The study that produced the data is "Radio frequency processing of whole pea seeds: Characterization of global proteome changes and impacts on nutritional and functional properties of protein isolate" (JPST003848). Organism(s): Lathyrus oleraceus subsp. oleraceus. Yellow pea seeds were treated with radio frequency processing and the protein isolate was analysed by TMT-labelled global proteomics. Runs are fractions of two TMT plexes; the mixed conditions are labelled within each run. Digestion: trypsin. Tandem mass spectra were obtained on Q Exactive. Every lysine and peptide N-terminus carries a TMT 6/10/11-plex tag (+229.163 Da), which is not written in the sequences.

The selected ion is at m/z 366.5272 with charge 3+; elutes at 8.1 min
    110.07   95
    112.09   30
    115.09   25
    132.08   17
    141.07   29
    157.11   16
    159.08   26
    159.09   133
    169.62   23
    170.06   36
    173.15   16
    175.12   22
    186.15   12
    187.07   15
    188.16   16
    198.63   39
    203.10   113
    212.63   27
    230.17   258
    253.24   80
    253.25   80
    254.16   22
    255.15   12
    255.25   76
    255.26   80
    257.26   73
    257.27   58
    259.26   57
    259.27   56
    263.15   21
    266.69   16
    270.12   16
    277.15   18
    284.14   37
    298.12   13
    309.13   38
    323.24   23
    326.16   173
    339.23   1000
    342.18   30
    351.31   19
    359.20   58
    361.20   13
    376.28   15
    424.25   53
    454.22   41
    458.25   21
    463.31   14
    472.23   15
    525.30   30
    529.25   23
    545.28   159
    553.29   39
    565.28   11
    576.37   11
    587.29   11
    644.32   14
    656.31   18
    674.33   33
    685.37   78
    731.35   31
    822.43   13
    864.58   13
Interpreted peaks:
| m/z | ion |
|---|---|
| 203.10 | y2+ |
| 359.20 | y3+ |
| 545.28 | y4+ |
| 674.33 | y5+ |
| 731.35 | y6+ |
| 424.25 | b2+ |
| 212.63 | b2++ |
| 553.29 | b3+ |
| 277.15 | b3++ |
| 342.18 | y3-NH3+ |
| 656.31 | y5-H2O+ |
| 339.23 | a1+ |
| 525.30 | a3+ |
| 159.08 | internal GE-CO |
| 187.07 | internal GE |
| 254.16 | internal RP |
| 454.22 | internal EWR-H2O |
| 472.23 | internal EWR |
| 529.25 | internal GEWR |
| 110.07 | immonium H |
| 112.09 | immonium R-NH3 |
| 159.09 | immonium W |
| 230.17 | whole tag |
Peptide call: HGEWRPS - good, 95%
Modified residues: only the fixed ones
Elemental formula: C46[13C]4H73N14[15N]O13
Bond coverage: 5 of 6
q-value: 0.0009
Peptide ends: one end was not made by the enzyme